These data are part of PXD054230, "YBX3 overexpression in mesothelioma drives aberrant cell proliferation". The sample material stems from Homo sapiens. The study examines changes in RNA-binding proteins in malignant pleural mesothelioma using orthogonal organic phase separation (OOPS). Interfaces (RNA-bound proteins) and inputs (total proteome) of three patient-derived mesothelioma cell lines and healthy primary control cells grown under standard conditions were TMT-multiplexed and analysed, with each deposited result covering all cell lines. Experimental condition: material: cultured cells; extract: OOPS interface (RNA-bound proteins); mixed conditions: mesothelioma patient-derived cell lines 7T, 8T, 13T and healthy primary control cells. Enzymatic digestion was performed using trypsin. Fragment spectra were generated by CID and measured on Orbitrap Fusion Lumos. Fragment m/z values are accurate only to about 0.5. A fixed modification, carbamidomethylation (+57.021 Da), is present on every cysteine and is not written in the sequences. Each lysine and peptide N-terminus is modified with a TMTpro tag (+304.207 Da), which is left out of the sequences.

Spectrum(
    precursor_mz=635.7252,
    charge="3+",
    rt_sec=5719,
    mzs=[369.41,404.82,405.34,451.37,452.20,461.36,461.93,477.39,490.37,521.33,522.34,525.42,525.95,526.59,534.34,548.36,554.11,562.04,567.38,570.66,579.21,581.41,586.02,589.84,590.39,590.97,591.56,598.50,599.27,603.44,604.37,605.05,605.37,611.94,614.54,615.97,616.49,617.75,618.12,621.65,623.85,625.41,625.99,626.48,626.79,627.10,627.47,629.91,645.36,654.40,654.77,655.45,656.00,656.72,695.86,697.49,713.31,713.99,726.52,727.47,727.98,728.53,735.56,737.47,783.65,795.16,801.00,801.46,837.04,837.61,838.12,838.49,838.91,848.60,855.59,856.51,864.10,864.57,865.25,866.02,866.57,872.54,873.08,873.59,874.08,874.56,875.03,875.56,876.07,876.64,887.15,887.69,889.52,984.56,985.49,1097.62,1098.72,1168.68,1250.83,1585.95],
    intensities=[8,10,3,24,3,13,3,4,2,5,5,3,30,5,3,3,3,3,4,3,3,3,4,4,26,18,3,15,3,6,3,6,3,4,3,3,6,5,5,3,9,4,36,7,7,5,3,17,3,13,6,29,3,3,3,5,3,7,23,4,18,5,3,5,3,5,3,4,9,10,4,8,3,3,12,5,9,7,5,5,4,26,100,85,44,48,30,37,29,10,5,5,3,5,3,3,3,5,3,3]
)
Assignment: KALEEAGFK
Chance of being right: 99%
Modifications: only the fixed ones
Chemical formula: C69[13C]21H148N14[15N]6O23
Theoretical neutral mass: 1904.1553 Da
Intensity explained: 29%
Matched peaks: y1+ 451.37, y2+ 598.50, y3+ 655.45, y4+ 726.52, y5+ 855.59, y6+ 984.56, y7+ 1097.62, y8+ 1168.68, b2++ 404.82, b3++ 461.36, b4++ 525.95, b5++ 590.39, b6+ 1250.83, b6++ 625.99, b7++ 654.40, b8++ 727.98, prec-H2O+++ 629.91, y1+ iso1 452.20, y4+ iso1 727.47, y5+ iso1 856.51, y6+ iso1 985.49, y7+ iso1 1098.72